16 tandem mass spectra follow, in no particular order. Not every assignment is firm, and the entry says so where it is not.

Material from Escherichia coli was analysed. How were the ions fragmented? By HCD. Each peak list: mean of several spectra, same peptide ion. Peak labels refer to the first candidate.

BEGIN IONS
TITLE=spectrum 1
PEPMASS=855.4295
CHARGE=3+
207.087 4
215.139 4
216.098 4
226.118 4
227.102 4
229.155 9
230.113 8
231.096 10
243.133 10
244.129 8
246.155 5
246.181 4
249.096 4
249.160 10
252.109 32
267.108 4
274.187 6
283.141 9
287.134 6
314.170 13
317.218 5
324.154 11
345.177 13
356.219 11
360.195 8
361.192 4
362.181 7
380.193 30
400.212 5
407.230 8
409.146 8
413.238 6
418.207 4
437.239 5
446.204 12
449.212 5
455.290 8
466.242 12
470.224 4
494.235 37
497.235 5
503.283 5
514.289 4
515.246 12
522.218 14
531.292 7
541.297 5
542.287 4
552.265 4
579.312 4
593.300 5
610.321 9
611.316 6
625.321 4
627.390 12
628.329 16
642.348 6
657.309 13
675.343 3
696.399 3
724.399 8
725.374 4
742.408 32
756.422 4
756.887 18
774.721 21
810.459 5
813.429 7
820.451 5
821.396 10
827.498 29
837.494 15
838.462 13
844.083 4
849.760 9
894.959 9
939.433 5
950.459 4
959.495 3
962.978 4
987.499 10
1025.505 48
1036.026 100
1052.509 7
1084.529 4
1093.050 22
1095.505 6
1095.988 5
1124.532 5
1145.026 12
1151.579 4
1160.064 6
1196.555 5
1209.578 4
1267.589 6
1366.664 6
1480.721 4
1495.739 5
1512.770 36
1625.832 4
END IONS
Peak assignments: 246.181 = y2; 317.218 = y3; 503.283 = y5; 345.177 = y7++; 579.312 = y11++; 1512.770 = y14; 756.887 = y14++; 813.429 = y15++; 894.959 = y16++; 987.499 = y18++; 1036.026 = y19++; 1093.050 = y20++; 774.721 = y21+++; 243.133 = b2; 380.193 = b3; 494.235 = b4; 939.433 = b8; 470.224 = b8++; 1052.509 = b9; 1124.532 = b20++; 1160.064 = b21++; 1209.578 = b22++; 229.155 = y2-NH3; 1495.739 = y14-NH3; 1084.529 = y20-NH3++; 362.181 = b3-H2O; 215.139 = a2; 466.242 = a4; 849.760 = precursor-NH3+++; 283.141 = internal-PGQ; 446.204 = internal-PGQY
Match: LEHNPGQYIPQ(+0.98)ELRQAGEGEAVK - tentative; alternatively LEHNPGQYIPQELRQ(+0.98)AGEGEAVK - tentative
Same sequence; the site is what is uncertain.

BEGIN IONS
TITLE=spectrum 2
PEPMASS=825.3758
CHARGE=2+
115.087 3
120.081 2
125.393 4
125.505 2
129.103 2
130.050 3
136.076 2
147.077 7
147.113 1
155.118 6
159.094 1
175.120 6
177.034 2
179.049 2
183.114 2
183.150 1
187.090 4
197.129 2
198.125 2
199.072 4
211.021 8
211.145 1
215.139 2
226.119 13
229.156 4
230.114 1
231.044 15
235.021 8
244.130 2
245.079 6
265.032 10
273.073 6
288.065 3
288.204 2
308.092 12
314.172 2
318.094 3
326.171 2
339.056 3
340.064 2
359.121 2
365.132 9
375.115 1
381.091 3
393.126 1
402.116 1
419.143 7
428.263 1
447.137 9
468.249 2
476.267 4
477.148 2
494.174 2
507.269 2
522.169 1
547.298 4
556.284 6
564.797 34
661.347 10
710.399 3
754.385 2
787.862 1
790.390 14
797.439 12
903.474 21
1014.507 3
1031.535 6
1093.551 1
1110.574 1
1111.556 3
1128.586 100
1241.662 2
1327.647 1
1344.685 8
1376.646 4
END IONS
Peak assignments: 175.120 = y1; 288.204 = y2; 476.267 = y4; 547.298 = y5; 661.347 = y6; 790.390 = y7; 903.474 = y8; 1031.535 = y9; 1128.586 = y10; 564.797 = y10++; 1241.662 = y11; 522.169 = b2; 1014.507 = y9-NH3; 507.269 = y9-H2O++; 1110.574 = y10-H2O; 1111.556 = y10-NH3; 556.284 = y10-NH3++; 381.091 = a1; 494.174 = a2; 183.150 = internal-LP-CO; 198.125 = internal-PQ-CO; 211.145 = internal-LP; 226.119 = internal-PQ; 468.249 = internal-PQLE
Match: C(+305.07)LPQLENAGMLR - confident

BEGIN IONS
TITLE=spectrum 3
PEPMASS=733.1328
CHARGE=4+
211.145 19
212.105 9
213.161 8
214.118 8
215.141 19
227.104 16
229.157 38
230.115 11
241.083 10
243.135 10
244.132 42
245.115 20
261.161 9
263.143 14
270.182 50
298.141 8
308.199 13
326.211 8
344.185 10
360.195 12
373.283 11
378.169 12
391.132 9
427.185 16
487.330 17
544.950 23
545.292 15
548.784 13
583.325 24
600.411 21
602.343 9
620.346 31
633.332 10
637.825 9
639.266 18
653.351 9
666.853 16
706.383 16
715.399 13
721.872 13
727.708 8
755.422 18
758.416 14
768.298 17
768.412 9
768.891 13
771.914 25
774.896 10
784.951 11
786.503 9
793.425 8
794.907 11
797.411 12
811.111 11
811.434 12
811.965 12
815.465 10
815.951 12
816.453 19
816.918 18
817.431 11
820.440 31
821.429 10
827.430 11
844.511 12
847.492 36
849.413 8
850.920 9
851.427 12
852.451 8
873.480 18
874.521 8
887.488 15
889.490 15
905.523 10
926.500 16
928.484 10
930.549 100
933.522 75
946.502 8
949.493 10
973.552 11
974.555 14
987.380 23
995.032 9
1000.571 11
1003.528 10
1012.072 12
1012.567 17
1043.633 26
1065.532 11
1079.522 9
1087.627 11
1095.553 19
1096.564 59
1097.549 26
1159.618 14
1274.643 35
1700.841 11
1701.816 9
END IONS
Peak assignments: 373.283 = y3; 487.330 = y4; 600.411 = y5; 786.503 = y6; 930.549 = y8; 1043.633 = y9; 706.383 = b6; 820.440 = b7; 933.522 = b8; 1159.618 = b10; 1274.643 = b11; 637.825 = b11++; 721.872 = b13++; 1700.841 = b15; 850.920 = b15++; 1012.567 = b9-H2O; 905.523 = a8; 298.141 = internal-PAE; 427.185 = internal-PAEE; 639.266 = internal-PEDPAE; 851.427 = b15++ M+1
Match: INILDHNIPEDPAEEWLGSWINLLK - confident

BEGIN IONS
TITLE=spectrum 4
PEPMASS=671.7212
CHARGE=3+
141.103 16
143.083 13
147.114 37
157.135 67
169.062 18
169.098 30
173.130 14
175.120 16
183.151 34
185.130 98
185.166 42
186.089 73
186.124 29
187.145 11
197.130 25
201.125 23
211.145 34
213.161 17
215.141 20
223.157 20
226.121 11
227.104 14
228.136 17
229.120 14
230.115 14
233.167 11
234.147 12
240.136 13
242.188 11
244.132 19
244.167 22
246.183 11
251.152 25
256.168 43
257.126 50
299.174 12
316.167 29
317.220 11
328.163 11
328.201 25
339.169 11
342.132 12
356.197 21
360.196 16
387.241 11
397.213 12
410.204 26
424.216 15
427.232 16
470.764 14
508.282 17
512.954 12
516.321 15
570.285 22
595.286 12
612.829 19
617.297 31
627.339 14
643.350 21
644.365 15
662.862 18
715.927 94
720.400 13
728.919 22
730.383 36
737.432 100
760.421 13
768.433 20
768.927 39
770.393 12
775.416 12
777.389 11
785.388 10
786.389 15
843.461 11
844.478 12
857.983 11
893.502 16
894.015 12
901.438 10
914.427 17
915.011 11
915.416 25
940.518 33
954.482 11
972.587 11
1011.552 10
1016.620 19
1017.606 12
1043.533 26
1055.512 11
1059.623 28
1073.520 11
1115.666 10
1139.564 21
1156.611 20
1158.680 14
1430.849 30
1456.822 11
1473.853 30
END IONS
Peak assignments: 147.114 = y1; 246.183 = y2; 317.220 = y3; 972.587 = y9; 1059.623 = y10; 1473.853 = y14; 737.432 = y14++; 185.130 = b2; 256.168 = b3; 1456.822 = y14-NH3; 728.919 = y14-NH3++; 157.135 = a2; 226.121 = internal-VSG-H2O; 244.132 = internal-VSG; 257.126 = internal-AAN; 316.167 = internal-PAF; 328.163 = internal-AAAN; 356.197 = internal-AANV
Match: IAAANVPAFVSGKALK(+43.01)DAVK - tentative; alternatively IAAANVPAFVSGK(+43.01)ALKDAVK - tentative
Same sequence; the site is what is uncertain.

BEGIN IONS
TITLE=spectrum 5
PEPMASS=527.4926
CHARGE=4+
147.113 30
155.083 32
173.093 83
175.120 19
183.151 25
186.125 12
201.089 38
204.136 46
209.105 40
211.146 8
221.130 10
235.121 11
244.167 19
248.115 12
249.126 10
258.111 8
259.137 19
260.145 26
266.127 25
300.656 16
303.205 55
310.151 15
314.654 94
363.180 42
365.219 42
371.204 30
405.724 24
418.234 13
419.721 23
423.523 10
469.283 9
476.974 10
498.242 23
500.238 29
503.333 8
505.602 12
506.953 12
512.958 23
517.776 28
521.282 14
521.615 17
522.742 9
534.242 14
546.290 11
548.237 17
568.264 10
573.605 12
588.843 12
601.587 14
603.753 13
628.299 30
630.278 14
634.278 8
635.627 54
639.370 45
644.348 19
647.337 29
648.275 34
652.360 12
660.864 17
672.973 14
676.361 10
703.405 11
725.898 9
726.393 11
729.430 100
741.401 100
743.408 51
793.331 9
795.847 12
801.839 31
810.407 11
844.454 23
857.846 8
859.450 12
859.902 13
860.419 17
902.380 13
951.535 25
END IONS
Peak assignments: 147.113 = y1; 204.136 = y2; 303.205 = y3; 418.234 = y4; 546.290 = y5; 647.337 = y6; 810.407 = y7; 201.089 = b2; 258.111 = b3; 186.125 = y2-H2O; 249.126 = b5-H2O++; 173.093 = a2
Match: AEGEKCPRCWHYTQDVGK - confident

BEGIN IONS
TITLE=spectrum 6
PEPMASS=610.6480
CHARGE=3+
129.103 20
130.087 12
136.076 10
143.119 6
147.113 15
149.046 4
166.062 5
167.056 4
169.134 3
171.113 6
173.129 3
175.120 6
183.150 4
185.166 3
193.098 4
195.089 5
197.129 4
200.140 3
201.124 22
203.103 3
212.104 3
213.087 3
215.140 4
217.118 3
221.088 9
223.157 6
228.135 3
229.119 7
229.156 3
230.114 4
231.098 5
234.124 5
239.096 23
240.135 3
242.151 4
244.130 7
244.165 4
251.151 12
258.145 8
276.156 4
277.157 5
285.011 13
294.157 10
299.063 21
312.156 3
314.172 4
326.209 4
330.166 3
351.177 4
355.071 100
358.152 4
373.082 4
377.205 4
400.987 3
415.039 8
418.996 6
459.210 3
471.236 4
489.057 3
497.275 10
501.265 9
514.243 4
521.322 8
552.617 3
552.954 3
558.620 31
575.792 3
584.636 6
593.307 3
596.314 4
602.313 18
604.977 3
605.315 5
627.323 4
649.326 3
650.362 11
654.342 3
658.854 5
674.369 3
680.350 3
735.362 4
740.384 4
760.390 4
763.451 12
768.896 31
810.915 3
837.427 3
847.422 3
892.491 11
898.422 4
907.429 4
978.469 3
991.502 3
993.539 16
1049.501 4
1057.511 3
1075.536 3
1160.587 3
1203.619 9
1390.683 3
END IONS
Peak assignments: 147.113 = y1; 276.156 = y2; 377.205 = y3; 735.362 = y6; 1203.619 = y10; 602.313 = y10++; 658.854 = y11++; 740.384 = y12++; 768.896 = y13++; 837.427 = y14++; 558.620 = y14+++; 294.157 = b2; 351.177 = b3; 514.243 = b4; 627.323 = b5; 314.172 = b5++; 130.087 = y1-NH3; 258.145 = y2-H2O; 501.265 = y8-H2O++; 593.307 = y10-H2O++; 760.390 = y13-NH3++; 129.103 = a1; 604.977 = precursor-NH3+++; 358.152 = internal-HGY; 471.236 = internal-HGYL; 680.350 = internal-PSRQPN; 136.076 = Y immonium; 605.315 = precursor-NH3+++ M+1
Match: (+43.01)-LHGYLPSRQPNFTEK - confident

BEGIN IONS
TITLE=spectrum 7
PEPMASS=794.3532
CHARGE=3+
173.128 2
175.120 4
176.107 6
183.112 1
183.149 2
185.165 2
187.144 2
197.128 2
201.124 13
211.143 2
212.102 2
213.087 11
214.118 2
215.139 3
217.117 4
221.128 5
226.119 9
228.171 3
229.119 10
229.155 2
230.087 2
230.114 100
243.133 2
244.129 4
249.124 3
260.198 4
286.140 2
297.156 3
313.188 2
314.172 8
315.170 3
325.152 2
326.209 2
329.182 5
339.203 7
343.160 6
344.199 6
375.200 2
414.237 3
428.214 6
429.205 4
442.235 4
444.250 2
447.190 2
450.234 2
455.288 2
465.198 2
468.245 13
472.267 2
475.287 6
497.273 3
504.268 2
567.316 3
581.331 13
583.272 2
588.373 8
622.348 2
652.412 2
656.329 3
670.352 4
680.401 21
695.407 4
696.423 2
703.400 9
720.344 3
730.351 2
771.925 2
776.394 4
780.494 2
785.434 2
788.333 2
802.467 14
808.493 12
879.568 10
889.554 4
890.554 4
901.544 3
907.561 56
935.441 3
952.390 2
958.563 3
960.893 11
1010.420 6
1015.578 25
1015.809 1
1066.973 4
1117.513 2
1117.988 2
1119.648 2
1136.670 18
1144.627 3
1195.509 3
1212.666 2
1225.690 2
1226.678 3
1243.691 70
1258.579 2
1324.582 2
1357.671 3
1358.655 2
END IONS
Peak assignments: 260.198 = y2; 504.268 = y4; 720.344 = y6; 935.441 = y8; 1195.509 = y10; 1324.582 = y11; 788.333 = y13++; 960.893 = y16++; 1010.420 = y17++; 1066.973 = y18++; 1117.513 = y19++; 249.124 = b2; 1117.988 = b19++; 244.129 = y4-NH3++; 952.390 = y16-NH3++; 344.199 = b3-H2O; 221.128 = a2
Match: FTLVSEENHEMESQSEDELK - fairly confident

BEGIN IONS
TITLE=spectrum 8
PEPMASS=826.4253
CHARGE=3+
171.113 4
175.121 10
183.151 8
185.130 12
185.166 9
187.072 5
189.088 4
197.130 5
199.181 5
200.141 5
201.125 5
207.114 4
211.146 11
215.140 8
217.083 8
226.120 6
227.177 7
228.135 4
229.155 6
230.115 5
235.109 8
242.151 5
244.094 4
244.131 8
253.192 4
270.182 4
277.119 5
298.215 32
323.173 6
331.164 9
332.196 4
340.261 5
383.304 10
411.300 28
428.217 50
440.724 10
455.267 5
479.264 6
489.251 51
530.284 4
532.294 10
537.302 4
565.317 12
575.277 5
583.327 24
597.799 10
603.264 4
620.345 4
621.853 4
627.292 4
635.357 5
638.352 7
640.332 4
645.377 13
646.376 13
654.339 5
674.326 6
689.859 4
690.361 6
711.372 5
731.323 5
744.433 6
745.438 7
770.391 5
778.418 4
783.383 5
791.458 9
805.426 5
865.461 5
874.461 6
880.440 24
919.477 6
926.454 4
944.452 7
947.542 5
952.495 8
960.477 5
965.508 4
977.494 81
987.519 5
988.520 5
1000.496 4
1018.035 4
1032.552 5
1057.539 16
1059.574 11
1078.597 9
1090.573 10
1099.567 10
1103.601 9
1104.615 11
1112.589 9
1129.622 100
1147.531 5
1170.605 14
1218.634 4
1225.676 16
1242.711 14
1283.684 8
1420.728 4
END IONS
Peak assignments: 332.196 = y3; 479.264 = y4; 778.418 = y6; 865.461 = y7; 952.495 = y8; 1099.567 = y9; 1170.605 = y10; 1283.684 = y11; 1420.728 = y12; 1018.035 = y18++; 235.109 = b2; 944.452 = b9; 1057.539 = b10; 597.799 = b11++; 654.339 = b12++; 689.859 = b13++; 200.141 = y2-H2O; 201.125 = y2-NH3; 926.454 = b9-H2O; 207.114 = a2; 690.361 = b13++ M+1
Match: YAAHTADTLLHLAFSSWLFNAK - fairly confident

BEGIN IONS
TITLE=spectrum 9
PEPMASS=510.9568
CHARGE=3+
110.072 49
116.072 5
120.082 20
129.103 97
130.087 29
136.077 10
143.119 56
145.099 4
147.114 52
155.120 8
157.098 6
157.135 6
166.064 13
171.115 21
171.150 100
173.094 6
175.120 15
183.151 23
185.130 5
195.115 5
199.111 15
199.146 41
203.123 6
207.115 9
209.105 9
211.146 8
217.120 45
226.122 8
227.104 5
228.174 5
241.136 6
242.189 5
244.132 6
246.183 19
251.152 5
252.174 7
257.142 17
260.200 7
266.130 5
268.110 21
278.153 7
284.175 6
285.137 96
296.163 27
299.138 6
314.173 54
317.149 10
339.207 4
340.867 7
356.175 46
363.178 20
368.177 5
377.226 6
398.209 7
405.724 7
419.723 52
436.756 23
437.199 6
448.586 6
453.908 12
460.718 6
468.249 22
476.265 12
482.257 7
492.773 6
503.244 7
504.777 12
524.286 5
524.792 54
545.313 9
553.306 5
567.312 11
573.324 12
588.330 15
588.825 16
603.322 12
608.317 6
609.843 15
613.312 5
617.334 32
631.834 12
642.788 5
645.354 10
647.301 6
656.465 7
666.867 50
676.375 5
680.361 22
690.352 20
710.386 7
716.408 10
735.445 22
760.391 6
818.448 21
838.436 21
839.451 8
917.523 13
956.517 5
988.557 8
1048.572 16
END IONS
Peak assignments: 147.114 = y1; 246.183 = y2; 377.226 = y3; 603.322 = y5; 690.352 = y6; 818.448 = y7; 917.523 = y8; 988.557 = y9; 545.313 = y10++; 588.825 = y11++; 617.334 = y12++; 666.867 = y13++; 716.408 = y14++; 199.146 = b2; 129.103 = y1-H2O; 130.087 = y1-NH3; 228.174 = y2-H2O; 171.150 = a2; 226.122 = internal-VGS-H2O; 244.132 = internal-VGS; 317.149 = internal-GSTA
Match: VVVGSTAVKSPD(+14.02)MVK - confident

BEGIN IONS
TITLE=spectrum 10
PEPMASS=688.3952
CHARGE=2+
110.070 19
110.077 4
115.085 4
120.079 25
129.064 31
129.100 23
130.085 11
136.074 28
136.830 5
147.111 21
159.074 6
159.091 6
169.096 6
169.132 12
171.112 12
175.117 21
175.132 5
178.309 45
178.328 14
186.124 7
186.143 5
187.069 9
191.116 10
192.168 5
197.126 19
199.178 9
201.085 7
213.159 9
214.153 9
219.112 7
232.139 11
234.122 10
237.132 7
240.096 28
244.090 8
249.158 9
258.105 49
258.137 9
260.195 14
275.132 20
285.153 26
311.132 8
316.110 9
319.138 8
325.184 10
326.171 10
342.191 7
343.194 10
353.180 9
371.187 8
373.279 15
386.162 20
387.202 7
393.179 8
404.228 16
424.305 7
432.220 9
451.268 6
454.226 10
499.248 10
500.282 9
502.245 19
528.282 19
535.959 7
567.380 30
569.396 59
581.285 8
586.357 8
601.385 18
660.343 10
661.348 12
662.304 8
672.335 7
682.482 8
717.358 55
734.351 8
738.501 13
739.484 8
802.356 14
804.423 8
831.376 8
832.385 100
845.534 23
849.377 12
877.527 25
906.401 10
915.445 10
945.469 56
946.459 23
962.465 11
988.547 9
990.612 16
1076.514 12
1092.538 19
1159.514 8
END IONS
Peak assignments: 147.111 = y1; 260.195 = y2; 373.279 = y3; 569.396 = y5; 682.482 = y6; 877.527 = y7; 990.612 = y8; 129.064 = b2; 258.105 = b3; 386.162 = b4; 499.248 = b5; 129.100 = y1-H2O; 130.085 = y1-NH3; 240.096 = b3-H2O; 353.180 = internal-EQI-H2O; 371.187 = internal-EQI; 136.074 = Y immonium
Match: GAEQIY(+31.99)IPVLIK - confident

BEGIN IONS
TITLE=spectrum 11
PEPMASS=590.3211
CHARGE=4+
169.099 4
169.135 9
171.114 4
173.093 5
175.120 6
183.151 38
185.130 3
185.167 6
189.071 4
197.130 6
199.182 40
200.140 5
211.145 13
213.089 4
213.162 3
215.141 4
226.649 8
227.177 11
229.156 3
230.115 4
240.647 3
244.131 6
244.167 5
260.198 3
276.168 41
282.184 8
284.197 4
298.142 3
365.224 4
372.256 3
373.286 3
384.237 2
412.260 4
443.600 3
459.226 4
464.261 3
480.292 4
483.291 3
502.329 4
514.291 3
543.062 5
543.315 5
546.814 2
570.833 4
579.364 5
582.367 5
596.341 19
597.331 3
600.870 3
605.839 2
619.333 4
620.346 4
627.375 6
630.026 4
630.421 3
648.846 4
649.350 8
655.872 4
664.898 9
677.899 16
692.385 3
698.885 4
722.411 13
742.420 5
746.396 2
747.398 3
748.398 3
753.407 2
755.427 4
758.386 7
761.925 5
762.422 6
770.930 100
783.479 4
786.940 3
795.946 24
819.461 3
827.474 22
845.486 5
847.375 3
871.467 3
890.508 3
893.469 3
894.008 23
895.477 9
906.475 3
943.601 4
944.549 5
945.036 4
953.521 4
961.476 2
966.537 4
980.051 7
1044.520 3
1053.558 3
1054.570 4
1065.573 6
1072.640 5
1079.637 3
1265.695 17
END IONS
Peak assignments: 260.198 = y2; 373.286 = y3; 502.329 = y4; 630.421 = y5; 372.256 = y6++; 943.601 = y8; 1072.640 = y9; 600.870 = y10++; 664.898 = y12++; 443.600 = y12+++; 722.411 = y13++; 945.036 = y17++; 543.315 = y20++++; 189.071 = b2; 627.375 = y11-H2O++
Match: GMPIATPVF(+0.98)DGAKEAEIKELLK - fairly confident

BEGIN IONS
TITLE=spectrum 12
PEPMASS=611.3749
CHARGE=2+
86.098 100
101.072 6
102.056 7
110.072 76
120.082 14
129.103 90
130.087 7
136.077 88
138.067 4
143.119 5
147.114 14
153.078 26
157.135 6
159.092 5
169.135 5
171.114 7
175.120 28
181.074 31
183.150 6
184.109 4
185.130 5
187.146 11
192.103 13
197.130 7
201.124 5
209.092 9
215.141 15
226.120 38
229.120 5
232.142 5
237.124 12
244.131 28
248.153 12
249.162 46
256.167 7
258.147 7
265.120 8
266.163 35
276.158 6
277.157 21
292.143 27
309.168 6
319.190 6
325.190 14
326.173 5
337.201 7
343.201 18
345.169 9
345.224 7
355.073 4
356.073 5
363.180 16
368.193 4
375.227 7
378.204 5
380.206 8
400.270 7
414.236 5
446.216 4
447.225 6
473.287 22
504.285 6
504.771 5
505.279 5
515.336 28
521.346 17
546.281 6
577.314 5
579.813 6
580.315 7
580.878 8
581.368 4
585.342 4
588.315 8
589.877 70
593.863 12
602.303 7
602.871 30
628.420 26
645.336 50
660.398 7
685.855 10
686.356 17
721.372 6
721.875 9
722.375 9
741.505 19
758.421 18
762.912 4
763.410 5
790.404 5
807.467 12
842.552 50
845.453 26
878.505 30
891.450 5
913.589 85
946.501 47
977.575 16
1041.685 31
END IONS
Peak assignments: 175.120 = y1; 345.224 = y3; 515.336 = y5; 628.420 = y6; 741.505 = y7; 842.552 = y8; 913.589 = y9; 1041.685 = y10; 521.346 = y10++; 181.074 = b1; 309.168 = b2; 380.206 = b3; 292.143 = b2-NH3; 363.180 = b3-NH3; 577.314 = b5-NH3; 153.078 = a1; 602.871 = precursor-NH3++; 86.098 = L/I immonium; 110.072 = H immonium
Match: (+43.01)-HKATLLGLGLR - confident

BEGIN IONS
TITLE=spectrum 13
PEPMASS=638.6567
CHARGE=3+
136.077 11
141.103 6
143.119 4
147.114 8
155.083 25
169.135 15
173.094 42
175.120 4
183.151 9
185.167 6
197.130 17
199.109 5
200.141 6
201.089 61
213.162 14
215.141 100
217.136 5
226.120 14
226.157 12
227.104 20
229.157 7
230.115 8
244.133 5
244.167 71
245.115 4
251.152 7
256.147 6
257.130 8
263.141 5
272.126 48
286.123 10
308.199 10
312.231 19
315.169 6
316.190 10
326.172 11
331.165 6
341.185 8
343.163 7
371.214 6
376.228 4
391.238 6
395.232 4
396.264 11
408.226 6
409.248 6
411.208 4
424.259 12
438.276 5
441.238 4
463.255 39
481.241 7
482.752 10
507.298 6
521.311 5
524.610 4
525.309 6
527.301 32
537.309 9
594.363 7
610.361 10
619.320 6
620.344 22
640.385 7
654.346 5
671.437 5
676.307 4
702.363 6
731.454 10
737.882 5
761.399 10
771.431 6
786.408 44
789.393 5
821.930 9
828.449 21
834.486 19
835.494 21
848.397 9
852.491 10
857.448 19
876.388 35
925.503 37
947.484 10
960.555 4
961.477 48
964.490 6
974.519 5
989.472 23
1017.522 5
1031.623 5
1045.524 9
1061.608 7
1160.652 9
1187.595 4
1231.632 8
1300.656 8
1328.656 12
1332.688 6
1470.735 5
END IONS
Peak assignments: 147.114 = y1; 244.167 = y2; 527.301 = y4; 640.385 = y5; 771.431 = y6; 828.449 = y7; 925.503 = y8; 463.255 = y8++; 876.388 = b11; 989.472 = b12; 226.157 = y2-H2O; 848.397 = a11; 961.477 = a12; 226.120 = internal-AAT-H2O; 230.115 = internal-ATG; 244.133 = internal-AAT; 286.123 = internal-PGM; 341.185 = internal-PAAT
Match: AEAAPAATGGGIPGMLPWPK plus a sodium ion in place of a proton (+21.982 Da), site not determined - fairly confident

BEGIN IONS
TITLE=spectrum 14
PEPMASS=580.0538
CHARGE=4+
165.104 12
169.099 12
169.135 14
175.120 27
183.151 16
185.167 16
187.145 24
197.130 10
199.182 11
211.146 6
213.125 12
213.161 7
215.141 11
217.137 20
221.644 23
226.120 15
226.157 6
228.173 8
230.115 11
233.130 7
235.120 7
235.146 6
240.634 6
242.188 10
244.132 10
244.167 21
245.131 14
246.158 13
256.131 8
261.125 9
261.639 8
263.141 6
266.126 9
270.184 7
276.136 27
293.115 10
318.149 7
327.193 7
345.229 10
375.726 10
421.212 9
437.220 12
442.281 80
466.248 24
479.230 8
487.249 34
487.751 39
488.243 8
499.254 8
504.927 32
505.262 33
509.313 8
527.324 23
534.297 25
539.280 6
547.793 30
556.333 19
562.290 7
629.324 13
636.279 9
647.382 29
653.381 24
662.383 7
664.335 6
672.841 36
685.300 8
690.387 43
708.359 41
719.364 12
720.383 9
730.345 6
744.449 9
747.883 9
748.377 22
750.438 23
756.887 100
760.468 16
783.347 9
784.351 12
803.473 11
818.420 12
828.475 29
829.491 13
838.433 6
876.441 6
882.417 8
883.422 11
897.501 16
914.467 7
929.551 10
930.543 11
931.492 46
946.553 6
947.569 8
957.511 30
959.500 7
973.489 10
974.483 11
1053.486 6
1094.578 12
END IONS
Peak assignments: 175.120 = y1; 246.158 = y2; 345.229 = y3; 442.281 = y4; 221.644 = y4++; 828.475 = y8; 957.511 = y9; 1094.578 = y10; 547.793 = y10++; 629.324 = y11++; 672.841 = y12++; 708.359 = y13++; 756.887 = y14++; 504.927 = y14+++; 747.883 = y14-H2O++; 748.377 = y14-NH3++; 169.135 = b3-H2O++; 199.182 = a2; 256.131 = internal-PAS; 685.300 = internal-PASYHE; 505.262 = y14+++ M+1; 829.491 = y8 M+1
Match: LLKEY(+44.99)LPASYHEGSKNPVAR - confident

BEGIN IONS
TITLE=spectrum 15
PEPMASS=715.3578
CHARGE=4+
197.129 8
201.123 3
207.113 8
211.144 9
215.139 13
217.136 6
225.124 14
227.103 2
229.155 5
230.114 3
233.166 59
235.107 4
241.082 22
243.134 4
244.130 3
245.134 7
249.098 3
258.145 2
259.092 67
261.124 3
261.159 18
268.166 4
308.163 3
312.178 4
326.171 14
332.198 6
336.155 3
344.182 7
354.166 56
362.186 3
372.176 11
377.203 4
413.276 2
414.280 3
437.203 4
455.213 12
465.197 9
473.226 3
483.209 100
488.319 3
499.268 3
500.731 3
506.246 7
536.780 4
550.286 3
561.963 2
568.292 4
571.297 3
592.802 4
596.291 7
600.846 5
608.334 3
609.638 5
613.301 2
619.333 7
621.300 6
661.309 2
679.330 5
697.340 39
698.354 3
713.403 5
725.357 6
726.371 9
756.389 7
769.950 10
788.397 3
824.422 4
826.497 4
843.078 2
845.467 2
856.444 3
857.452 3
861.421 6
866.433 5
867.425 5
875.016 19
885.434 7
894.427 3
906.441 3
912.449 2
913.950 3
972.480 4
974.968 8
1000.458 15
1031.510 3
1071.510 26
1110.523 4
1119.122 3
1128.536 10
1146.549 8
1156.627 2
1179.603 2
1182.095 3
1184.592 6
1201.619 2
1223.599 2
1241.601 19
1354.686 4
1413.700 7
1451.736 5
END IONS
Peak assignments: 377.203 = y3; 506.246 = y4; 619.333 = y5; 756.389 = y6; 885.434 = y7; 1000.458 = y8; 500.731 = y8++; 1071.510 = y9; 1184.592 = y10; 592.802 = y10++; 1241.601 = y11; 621.300 = y11++; 1354.686 = y12; 1451.736 = y13; 726.371 = y13++; 906.441 = y17++; 974.968 = y18++; 1031.510 = y19++; 1182.095 = y22++; 788.397 = y22+++; 866.433 = y24+++; 258.145 = y2-H2O; 867.425 = y7-H2O; 1223.599 = y11-H2O; 244.130 = b2-H2O
Match: F(+0.98)IAYTSLLHADSSPLGLADEHIETEK - confident

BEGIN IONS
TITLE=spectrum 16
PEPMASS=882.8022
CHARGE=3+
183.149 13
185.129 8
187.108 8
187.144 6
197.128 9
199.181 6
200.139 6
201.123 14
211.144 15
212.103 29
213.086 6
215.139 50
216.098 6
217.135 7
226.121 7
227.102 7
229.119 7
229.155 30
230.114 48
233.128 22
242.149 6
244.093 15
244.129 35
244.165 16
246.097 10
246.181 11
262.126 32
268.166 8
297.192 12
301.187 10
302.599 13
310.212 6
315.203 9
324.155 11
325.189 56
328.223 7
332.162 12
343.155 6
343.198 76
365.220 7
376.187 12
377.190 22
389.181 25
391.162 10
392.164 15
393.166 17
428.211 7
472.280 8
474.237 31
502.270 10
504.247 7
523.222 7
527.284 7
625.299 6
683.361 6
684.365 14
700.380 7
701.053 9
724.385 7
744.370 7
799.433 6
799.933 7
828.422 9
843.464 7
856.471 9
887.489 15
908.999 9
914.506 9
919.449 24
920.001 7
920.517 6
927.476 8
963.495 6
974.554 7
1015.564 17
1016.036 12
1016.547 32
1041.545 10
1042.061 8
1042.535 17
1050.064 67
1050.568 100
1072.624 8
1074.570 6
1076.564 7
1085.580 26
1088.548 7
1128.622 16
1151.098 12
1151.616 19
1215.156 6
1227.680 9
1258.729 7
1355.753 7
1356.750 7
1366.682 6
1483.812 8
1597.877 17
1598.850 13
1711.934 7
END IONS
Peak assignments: 246.181 = y2; 472.280 = y4; 843.464 = y7; 914.506 = y8; 1015.564 = y9; 1128.622 = y10; 1227.680 = y11; 1355.753 = y12; 1483.812 = y13; 1597.877 = y14; 799.433 = y14++; 920.001 = y16++; 1050.064 = y18++; 187.108 = b2; 229.155 = y2-NH3; 1041.545 = y18-NH3++; 799.933 = y14++ M+1; 920.517 = y16++ M+1; 1042.061 = y18-NH3++ M+1; 1050.568 = y18++ M+1; 1356.750 = y12 M+1
Match: VSLM(+15.99)TPYQINQQVITATRNPEVK - confident